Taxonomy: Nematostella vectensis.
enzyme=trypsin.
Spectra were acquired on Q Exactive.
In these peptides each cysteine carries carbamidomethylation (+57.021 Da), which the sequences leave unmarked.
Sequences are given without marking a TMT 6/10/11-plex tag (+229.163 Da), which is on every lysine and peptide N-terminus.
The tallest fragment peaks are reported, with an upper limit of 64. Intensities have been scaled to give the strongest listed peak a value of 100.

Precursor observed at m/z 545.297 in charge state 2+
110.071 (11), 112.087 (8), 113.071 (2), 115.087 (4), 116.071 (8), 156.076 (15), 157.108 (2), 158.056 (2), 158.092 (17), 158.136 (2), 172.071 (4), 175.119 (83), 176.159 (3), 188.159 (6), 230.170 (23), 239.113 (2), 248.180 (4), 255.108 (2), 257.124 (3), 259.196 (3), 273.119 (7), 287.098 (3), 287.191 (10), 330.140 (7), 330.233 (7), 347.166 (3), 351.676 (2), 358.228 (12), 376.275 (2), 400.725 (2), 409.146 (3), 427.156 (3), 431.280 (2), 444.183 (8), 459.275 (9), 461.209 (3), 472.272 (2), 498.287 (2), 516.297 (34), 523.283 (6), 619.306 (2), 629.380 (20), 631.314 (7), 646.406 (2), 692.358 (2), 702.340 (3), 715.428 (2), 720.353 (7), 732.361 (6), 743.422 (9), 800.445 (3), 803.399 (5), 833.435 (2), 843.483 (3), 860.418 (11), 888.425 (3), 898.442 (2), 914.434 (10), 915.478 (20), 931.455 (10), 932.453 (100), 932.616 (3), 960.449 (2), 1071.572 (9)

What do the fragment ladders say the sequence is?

With a charge of 2+, the precursor at m/z 545.297 amounts to 1088.579 Da as a neutral molecule.

y ladder, read from the C-terminal end, beginning with water plus a proton (19.018):
y1 175.119: +156.101 = R
y3 347.166: +172.047 = a gap (could be D + G, in either order)
y4 461.209: +114.043 = N
y6 631.314: +170.105 = a gap (could be A + V, or G + L/I, in either order)
y7 732.361: +101.047 = T
y8 803.399: +71.038 = A
Step from the last y ion to MH+: 286.19 = G with the terminal +229.16

b-ion ladder, read starting at the N-terminus, from a single proton (1.007):
b1 287.191: +286.184 = G with the terminal +229.16
b2 358.228: +71.037 = A
b3 459.275: +101.047 = T
b4 516.297: +57.022 = G
b5 629.380: +113.083 = L/I
b6 743.422: +114.042 = N
b7 800.445: +57.023 = G
b8 915.478: +115.033 = D
Subtract the last b ion from the whole peptide (MH+, less water): 156.10 = R

Spectrum assigned to GATGINGDR (calc. 1088.578 Da). The masses do not tell L from I, so that choice is not read from the ladders.

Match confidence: 99%
What each peak is:
112.087: immonium R-17
157.108: y1-18
158.092: y1-17
172.071: int(NG)
175.119: y1
230.170: cleaved tag
259.196: a1
273.119: y2-17
287.098: int(NGD)
287.191: b1
330.140: y3-17
330.233: a2
347.166: y3
358.228: b2
431.280: a3
444.183: y4-17
459.275: b3
461.209: y4
498.287: b4-18
516.297: b4
629.380: b5
631.314: y6
715.428: a6
732.361: y7
743.422: b6
800.445: b7
803.399: y8
898.442: b8-17
915.478: b8